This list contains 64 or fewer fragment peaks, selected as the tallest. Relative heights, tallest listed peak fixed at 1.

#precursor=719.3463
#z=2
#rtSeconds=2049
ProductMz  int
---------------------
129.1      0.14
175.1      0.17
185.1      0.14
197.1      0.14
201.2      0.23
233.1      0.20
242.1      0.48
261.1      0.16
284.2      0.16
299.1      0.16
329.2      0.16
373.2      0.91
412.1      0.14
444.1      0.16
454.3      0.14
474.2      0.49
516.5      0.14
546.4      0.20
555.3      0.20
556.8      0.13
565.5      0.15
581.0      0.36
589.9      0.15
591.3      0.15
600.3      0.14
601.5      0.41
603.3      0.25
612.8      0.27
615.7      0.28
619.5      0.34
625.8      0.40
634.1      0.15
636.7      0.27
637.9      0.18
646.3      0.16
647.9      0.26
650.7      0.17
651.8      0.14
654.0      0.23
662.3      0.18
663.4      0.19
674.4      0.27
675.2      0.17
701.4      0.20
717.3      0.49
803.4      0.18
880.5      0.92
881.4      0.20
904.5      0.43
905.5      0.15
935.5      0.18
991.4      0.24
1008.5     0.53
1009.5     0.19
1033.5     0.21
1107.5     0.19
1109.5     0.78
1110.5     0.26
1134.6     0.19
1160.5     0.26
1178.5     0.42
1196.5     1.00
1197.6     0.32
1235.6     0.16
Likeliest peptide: GALSTQYNETPEK
P(correct): 99%
Modifications: none
Chemical formula: C61H96N16O24
Precursor mass error: -0.2 ppm
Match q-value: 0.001
Neutral mass: 1436.678 Da
Labelled peaks: 129.1 = b_2 | 242.1 = b_3 | 329.2 = b_4 | 373.2 = y_3 | 474.2 = y_4 | 555.3 = y_9++ | 603.3 = y_5 | 717.3 = y_6 | 880.5 = y_7 | 881.4 = y_7 13C | 991.4 = y_8-NH3 | 1008.5 = y_8 | 1009.5 = y_8 13C | 1109.5 = y_9 | 1110.5 = y_9 13C | 1134.6 = a_11 | 1196.5 = y_10 | 1197.6 = y_10 13C

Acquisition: Digestion of the proteins employed trypsin. The mass spectrometer used was Orbitrap Fusion, with HCD as the fragmentation method. Expect fragment mass errors of up to 0.5 m/z.